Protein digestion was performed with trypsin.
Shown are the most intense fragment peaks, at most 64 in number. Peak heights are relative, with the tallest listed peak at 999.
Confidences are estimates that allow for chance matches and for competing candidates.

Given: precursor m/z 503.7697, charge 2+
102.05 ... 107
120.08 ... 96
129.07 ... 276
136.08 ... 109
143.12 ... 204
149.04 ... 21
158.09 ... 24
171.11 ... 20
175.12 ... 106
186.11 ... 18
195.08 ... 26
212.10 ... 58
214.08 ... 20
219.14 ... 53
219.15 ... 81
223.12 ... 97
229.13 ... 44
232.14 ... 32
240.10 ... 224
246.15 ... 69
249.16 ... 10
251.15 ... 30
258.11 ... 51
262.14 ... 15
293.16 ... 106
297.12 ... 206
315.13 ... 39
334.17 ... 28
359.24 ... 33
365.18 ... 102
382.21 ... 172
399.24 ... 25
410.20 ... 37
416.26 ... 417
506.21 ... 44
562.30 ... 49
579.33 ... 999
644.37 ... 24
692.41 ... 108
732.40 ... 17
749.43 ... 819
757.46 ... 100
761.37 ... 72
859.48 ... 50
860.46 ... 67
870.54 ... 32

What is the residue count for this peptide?
A total of 9 residues.

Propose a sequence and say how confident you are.
- EQGIYGLAR: 99%

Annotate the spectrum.
  579.33 y5
  749.43 y7
  416.26 y4
  240.10 b2-H2O
  297.12 b3-H2O
  143.12 int. GI-CO
  136.08 immonium Y
  692.41 y6
  102.05 a1
  175.12 y1
  246.15 y2
  860.46 y8-NH3
  258.11 b2
  562.30 y5-NH3
  229.13 y2-NH3
  315.13 b3
  410.20 b4-H2O
  359.24 y3
  334.17 int. GIY
  399.24 y4-NH3
  158.09 y1-NH3
  171.11 int. GI
  732.40 y7-NH3

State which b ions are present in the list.
b2 and b3.

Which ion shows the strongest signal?
The m/z 579.33 peak is y5, meaning the last 5 residues (YGLAR), charge 1+.

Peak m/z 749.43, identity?
You are looking at y7 at m/z 749.43, which corresponds to the last 7 residues (GIYGLAR), charge 1+.

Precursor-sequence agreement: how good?
Computed m/z 503.7694, giving +0.5 ppm error.